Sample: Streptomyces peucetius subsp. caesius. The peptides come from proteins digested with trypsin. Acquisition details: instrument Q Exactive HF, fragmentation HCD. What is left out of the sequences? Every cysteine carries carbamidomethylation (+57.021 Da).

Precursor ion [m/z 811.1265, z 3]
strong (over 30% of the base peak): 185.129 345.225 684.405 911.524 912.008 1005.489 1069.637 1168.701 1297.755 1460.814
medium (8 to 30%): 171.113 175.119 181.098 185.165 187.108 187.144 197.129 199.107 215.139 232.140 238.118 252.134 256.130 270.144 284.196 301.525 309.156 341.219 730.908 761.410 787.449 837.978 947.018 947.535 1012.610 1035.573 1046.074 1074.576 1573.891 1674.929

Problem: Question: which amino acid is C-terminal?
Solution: R (arginine).

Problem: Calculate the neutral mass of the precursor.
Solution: The calculation (m/z − 1.00728) × 3 returns 2430.358 Da.

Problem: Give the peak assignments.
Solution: 175.12 y1; 345.23 y3; 684.41 y6; 1012.61 y9; 1069.64 y10; 1168.70 y11; 1297.76 y12; 1460.81 y13; 730.91 y13(2+); 1573.89 y14; 787.45 y14(2+); 1674.93 y15; 837.98 y15(2+); 911.52 y16(2+); 947.02 y17(2+); 1046.07 y19(2+); 1074.58 y20(2+); 185.13 b2; 284.20 b3; 341.22 b4; 1035.57 b20-NH3(2+); 171.11 GL internal; 181.10 PT-H2O internal; 187.14 TL-CO internal; 197.13 TL-H2O internal; 199.11 PT internal; 215.14 TL internal; 238.12 GPT-H2O internal; 252.13 PTA-H2O internal; 256.13 GPT internal; 270.14 PTA internal

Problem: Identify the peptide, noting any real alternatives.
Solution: {"AIVGPTAFTLYEVGTVKPLEGLR": "almost certain"}

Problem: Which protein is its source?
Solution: Diaminopimelate decarboxylase (lysA, A0ABY6IBM5), residues 324 to 346.

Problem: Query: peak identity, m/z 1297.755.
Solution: m/z 1297.755 corresponds to y12, i.e. the last 12 residues (EVGTVKPLEGLR), charge 1+.

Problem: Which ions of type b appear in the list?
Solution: b2, b3 and b4.

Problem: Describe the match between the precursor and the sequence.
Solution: That is an error of +2.2 ppm, since the calculated m/z is 811.1247.